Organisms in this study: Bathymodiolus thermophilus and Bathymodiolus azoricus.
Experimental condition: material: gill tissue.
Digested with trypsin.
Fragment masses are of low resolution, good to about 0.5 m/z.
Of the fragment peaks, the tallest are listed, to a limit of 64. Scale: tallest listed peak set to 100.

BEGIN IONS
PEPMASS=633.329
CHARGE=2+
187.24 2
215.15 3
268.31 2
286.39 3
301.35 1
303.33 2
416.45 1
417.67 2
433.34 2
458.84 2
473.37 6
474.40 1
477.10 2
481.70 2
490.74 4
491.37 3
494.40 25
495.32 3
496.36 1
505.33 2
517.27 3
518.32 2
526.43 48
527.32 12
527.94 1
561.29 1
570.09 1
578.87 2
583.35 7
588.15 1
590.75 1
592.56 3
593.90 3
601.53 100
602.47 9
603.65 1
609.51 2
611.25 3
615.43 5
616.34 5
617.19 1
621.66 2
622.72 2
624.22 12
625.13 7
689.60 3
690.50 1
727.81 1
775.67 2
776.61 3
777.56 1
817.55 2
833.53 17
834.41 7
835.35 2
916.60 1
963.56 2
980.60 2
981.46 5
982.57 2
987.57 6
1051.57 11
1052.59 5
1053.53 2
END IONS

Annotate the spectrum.
303.33 [y2], 473.37 [y4], 602.47 [y5], 689.60 [y6], 776.61 [y7], 833.53 [y8], 980.60 [y9], 490.74 [y9++], 1051.57 [y10], 526.43 [y10++], 215.15 [b2], 433.34 [b4], 187.24 [a2], 624.22 [precursor-H2O++], 474.40 [y4 13C], 603.65 [y5 13C], 690.50 [y6 13C], 777.56 [y7 13C], 834.41 [y8 13C], 1052.59 [y10 13C]

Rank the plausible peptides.
TIAM(ox)GSSEGLKR
Probability correct: 99%

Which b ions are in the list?
b2 and b4.

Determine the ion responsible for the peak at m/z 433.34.
The peak at m/z 433.34 belongs to b4, i.e. the first 4 residues (TIAM), charge 1+.

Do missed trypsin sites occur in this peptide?
1, located after K11.